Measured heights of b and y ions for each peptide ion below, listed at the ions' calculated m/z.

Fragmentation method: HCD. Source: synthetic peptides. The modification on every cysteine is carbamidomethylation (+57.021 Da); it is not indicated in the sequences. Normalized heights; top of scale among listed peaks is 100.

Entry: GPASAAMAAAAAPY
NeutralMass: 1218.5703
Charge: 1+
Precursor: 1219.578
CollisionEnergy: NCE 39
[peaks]
[155.08, 51] "b2"
[226.12, 100] "b3"
[279.13, 45] "y2"
[313.15, 45] "b4"
[384.19, 45] "b5"
[455.22, 69] "b6"
[492.25, 8] "y5"
[586.27, 13] "b7"
[657.30, 20] "b8"
[728.34, 15] "b9"
[799.38, 9] "b10"

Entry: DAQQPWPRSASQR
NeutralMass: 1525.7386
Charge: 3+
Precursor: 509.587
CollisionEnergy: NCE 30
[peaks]
[175.12, 3] "y1"
[187.07, 11] "b2"
[315.13, 8] "b3"
[401.22, 14] "y7(2+)"
[443.19, 2] "b4"
[494.26, 6] "y8(2+)"
[542.79, 100] "y9(2+)"
[548.28, 1] "y5"
[606.82, 31] "y10(2+)"
[670.84, 22] "y11(2+)"

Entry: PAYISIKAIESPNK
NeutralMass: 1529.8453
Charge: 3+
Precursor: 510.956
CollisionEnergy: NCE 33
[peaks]
[147.11, 45] "y1"
[169.10, 100] "b2"
[261.16, 15] "y2"
[332.16, 84] "b3"
[344.19, 3] "y6(2+)"
[358.21, 84] "y3"
[387.23, 3] "b7(2+)"
[422.75, 21] "b8(2+)"
[443.75, 34] "y8(2+)"
[445.24, 93] "y4"
[479.29, 4] "b9(2+)"
[500.30, 5] "y9(2+)"
[532.28, 30] "b5"
[543.81, 39] "y10(2+)"
[574.28, 51] "y5"
[587.33, 5] "b11(2+)"
[600.35, 34] "y11(2+)"
[645.36, 8] "b6"
[681.89, 50] "y12(2+)"
[687.37, 46] "y6"
[717.40, 52] "y13(2+)"
[758.40, 96] "y7"
[773.46, 5] "b7"
[844.49, 6] "b8"
[886.50, 41] "y8"
[957.58, 3] "b9"
[999.58, 8] "y9"
[1086.62, 25] "y10"
[1173.65, 2] "b11"

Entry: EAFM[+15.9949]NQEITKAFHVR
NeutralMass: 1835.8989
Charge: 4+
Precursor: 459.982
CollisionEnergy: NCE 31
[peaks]
[175.12, 29] "y1"
[201.09, 10] "b2"
[206.13, 14] "y3(2+)"
[274.19, 24] "y2"
[279.66, 10] "y4(2+)"
[315.18, 14] "y5(2+)"
[324.53, 10] "y8(3+)"
[379.23, 29] "y6(2+)"
[411.25, 38] "y3"
[429.75, 90] "y7(2+)"
[448.25, 10] "y11(3+)"
[486.29, 52] "y8(2+)"
[497.26, 14] "y12(3+)"
[546.28, 10] "y13(3+)"
[550.81, 48] "y9(2+)"
[558.31, 52] "y4"
[614.84, 14] "y10(2+)"
[629.35, 100] "y5"
[671.86, 29] "y11(2+)"
[745.38, 5] "y12(2+)"
[757.45, 19] "y6"
[858.49, 24] "y7"

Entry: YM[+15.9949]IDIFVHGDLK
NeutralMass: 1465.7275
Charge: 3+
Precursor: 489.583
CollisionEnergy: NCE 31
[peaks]
[147.11, 40] "y1"
[260.20, 100] "y2"
[285.16, 14] "y5(2+)"
[311.11, 44] "b2"
[334.69, 2] "y6(2+)"
[375.22, 4] "y3"
[408.22, 8] "y7(2+)"
[424.19, 7] "b3"
[432.25, 35] "y4"
[464.77, 13] "y8(2+)"
[522.28, 17] "y9(2+)"
[539.22, 14] "b4"
[569.30, 74] "y5"
[578.82, 17] "y10(2+)"
[604.28, 2] "b10(2+)"
[668.37, 40] "y6"
[799.37, 2] "b6"
[815.44, 53] "y7"
[898.44, 18] "b7"
[928.53, 20] "y8"
[1043.55, 38] "y9"

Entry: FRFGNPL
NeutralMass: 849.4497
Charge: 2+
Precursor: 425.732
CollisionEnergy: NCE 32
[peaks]
[229.15, 44] "y2"
[304.18, 5] "b2"
[311.66, 2] "b5(2+)"
[360.18, 3] "b6(2+)"
[508.27, 8] "b4"
[622.31, 100] "b5"